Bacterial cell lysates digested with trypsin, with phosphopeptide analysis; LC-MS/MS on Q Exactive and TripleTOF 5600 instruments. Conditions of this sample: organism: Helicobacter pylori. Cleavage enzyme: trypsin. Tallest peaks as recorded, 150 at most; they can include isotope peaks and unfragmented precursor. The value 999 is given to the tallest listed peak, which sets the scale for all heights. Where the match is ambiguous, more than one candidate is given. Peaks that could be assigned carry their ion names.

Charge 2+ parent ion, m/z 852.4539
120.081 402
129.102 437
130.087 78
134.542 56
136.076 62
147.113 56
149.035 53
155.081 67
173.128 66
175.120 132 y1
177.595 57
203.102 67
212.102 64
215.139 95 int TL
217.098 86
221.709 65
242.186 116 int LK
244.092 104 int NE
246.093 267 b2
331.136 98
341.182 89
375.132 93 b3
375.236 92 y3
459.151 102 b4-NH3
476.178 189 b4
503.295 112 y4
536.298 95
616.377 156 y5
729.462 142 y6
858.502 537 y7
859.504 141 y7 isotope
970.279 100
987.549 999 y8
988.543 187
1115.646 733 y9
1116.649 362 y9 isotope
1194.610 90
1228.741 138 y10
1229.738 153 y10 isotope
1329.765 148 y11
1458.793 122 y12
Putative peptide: MNETLKEELLQSIR (99%)
Mods: none | Formula: C72H126N20O25S | Calculated mass: 1702.8924 Da | Error: +0.5 ppm | Matched intensity: 68% | Bond coverage: 11 of 13 | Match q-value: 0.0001 | Protein match: Adenine phosphoribosyltransferase (apt, O25296) | Protein's organism: Helicobacter pylori | Precursor neutral mass: 1702.893 Da | Order taken from the database: M1-N2, S12-I13